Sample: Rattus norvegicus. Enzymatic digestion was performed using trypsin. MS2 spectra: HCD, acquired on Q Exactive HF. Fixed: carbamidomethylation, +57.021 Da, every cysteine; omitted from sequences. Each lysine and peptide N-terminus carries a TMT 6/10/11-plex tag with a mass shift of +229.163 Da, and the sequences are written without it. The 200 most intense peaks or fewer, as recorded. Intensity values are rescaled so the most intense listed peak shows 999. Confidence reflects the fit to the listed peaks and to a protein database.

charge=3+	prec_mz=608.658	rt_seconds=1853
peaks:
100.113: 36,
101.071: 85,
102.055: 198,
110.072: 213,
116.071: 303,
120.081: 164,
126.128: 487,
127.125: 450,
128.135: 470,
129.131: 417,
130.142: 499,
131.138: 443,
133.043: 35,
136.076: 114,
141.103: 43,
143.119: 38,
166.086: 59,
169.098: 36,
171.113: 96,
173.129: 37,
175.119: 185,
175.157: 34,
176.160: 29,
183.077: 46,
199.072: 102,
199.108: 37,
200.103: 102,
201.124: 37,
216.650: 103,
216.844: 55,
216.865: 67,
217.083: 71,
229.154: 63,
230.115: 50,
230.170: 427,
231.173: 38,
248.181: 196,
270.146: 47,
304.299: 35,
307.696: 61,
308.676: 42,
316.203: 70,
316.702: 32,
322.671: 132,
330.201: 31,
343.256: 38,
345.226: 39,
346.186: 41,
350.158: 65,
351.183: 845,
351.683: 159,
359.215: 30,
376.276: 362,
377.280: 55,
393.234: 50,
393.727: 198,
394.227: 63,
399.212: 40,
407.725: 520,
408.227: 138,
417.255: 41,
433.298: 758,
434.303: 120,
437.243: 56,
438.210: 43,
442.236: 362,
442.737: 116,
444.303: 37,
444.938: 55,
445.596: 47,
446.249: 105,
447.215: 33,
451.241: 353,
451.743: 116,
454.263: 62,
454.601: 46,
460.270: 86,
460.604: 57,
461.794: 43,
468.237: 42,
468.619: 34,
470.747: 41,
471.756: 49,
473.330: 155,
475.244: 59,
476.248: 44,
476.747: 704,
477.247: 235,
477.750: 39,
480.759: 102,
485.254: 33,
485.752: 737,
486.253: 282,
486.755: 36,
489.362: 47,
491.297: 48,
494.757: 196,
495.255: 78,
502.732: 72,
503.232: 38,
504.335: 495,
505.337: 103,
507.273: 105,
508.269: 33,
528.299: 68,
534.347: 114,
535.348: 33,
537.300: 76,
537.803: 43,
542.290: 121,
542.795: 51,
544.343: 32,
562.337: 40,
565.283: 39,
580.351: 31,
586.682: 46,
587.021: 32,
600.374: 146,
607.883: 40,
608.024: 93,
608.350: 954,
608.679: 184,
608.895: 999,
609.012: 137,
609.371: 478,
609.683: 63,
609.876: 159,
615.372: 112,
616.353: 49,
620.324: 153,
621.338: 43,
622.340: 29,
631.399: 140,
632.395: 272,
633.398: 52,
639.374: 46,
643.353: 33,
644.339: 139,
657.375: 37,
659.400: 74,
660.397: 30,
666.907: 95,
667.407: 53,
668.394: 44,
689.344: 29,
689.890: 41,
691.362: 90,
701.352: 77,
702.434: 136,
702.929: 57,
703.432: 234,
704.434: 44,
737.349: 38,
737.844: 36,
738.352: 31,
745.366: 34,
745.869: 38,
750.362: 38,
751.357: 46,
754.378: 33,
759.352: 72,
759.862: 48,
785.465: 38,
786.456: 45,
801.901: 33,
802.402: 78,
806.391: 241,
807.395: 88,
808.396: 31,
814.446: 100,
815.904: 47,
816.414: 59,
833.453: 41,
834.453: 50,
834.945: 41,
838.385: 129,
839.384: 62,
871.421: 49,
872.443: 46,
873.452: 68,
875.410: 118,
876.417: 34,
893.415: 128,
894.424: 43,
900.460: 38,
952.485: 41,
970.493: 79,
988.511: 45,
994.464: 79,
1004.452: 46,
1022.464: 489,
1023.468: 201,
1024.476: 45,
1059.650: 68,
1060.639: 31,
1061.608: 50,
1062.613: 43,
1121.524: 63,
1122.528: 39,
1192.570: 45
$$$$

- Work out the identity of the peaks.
  y2: 433.298
tag reporter: 130.142
y3: 504.335
b7: 1022.464
tag reporter: 126.128
tag reporter: 128.135
tag reporter: 127.125
tag reporter: 131.138
tag ion: 230.170
tag reporter: 129.131
y1: 376.276
y4: 632.395
b5: 806.391
y5: 703.432
b7 13C: 1023.468
E immonium: 102.055
F immonium: 120.081
b3: 620.324
b6: 893.415
y2 13C: 434.303
b6-18: 875.410
y4-17: 615.372
y3 13C: 505.337
b4: 691.362
b5 13C: 807.395
Q immonium: 101.071
a7: 994.464
b8: 1121.524
y1 13C: 377.280
y4 13C: 633.398
b7-18: 1004.452
b9: 1192.570
b7 13C2: 1024.476
y5 13C: 704.434
b6 13C: 894.424
b8 13C: 1122.528
y6-17: 785.465
tag ion 13C: 231.173
b6-18 13C: 876.417
b5 13C2: 808.396

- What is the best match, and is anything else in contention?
  #1 FNEADSEVAQAGK	99%